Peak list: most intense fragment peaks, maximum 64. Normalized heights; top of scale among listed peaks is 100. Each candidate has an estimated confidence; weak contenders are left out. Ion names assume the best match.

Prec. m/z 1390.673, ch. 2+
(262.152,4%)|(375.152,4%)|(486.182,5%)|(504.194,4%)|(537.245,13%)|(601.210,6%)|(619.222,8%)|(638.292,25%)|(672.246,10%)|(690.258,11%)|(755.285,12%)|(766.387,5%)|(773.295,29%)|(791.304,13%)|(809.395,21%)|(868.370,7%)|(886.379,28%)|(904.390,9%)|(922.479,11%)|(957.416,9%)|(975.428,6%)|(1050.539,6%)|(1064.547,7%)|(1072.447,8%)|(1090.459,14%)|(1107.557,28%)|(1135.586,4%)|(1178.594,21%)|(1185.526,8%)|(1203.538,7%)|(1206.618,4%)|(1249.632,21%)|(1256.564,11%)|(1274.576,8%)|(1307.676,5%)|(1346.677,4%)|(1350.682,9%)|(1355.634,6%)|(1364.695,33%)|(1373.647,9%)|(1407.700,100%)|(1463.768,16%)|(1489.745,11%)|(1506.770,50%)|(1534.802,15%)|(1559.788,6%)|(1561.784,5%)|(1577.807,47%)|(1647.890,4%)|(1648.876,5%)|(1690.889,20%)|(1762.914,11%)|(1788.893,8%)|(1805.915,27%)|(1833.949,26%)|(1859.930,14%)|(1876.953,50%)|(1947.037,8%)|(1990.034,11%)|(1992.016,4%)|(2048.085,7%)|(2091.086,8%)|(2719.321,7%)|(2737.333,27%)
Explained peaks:
- y2, 262.15
- b4, 375.15
- b5-18, 486.18
- b5, 504.19
- y5, 537.25
- b6-18, 601.21
- b6, 619.22
- y6, 638.29
- b7-18, 672.25
- b7, 690.26
- b8-18, 773.30
- b8, 791.30
- y7, 809.40
- b9-18, 886.38
- b9, 904.39
- y8, 922.48
- b10-18, 957.42
- b10, 975.43
- y9, 1050.54
- b11-18, 1072.45
- b11, 1090.46
- y10, 1107.56
- y11, 1178.59
- b12-18, 1185.53
- b12, 1203.54
- y12, 1249.63
- b13-18, 1256.56
- b13, 1274.58
- y13, 1350.68
- b14-18, 1355.63
- b14, 1373.65
- y14, 1407.70
- y15-17, 1489.75
- y15, 1506.77
- y16-18, 1559.79
- y16, 1577.81
- y17, 1690.89
- y18-17, 1788.89
- y18, 1805.92
- y19-17, 1859.93
- y19, 1876.95
- y20, 1990.03
- y21, 2091.09
Putative IDs:
1. SGETEDATIADLAVGTAAGQIK(carb)TGSMSR 0.90
PTMs: carbamylation on K22
Cleavages seen: 21 of 27
Measured neutral mass: 2779.331 Da
Residues the ladder does not order: S1-T4, G24-M26, S27-R28

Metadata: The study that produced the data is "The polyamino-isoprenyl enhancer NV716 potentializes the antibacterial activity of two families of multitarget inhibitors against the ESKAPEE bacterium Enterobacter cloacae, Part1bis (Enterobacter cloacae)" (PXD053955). Species of origin: Enterobacter cloacae. Sample details: strain: ATCC 23355; material: cell lysate; extract: streptavidin enrichment of click-labelled proteins. Enzymatic digestion was performed using trypsin. These spectra were measured on Q Exactive Plus. The software merged each recognised isotope cluster into one peak at charge 1.